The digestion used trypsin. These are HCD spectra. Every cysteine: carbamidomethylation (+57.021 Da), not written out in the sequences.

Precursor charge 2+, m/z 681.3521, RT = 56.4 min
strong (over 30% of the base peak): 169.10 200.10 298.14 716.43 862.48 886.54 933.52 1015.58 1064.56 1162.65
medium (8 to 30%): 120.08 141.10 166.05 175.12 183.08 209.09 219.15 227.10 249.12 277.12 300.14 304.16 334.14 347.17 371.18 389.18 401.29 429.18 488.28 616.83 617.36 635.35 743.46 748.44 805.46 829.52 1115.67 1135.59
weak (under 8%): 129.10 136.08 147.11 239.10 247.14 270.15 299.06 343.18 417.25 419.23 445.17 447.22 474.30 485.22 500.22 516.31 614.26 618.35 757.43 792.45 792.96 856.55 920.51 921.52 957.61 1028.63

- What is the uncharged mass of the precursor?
  The value is 1360.690 Da, the product of (m/z − 1.00728) and 2.

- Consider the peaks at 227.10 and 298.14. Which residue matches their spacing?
  Between the peaks lies a gap of 71.04, matching alanine (A), for which the residue mass is 71.04.

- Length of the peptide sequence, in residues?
  Residues: 13.

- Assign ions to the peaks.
  y1 +R = 175.12, y2 +E = 304.16, y3 +I = 417.25, y4 +A = 488.28, y5 +F = 635.35, y6 +L = 748.44, y7 +G = 805.46, y8 +G = 862.48, y9 +A = 933.52, y10 +M = 1064.56, y11 +A = 1135.59, y12++ +P = 616.83, b2 +[Acetyl]-SP = 227.10, b3 +A = 298.14, b4 +M = 429.18, b5 +A = 500.22, b7 +GG = 614.26, b2-H2O = 209.09, a3 = 270.15, int PA-CO = 141.10, int PA = 169.10, int PAM = 300.14, int PAMA = 371.18, int PAMAGG = 485.22, imm. F = 120.08

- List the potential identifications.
  [Acetyl]-SPAMAGGLFAIER
Estimated confidence: near certain, 99%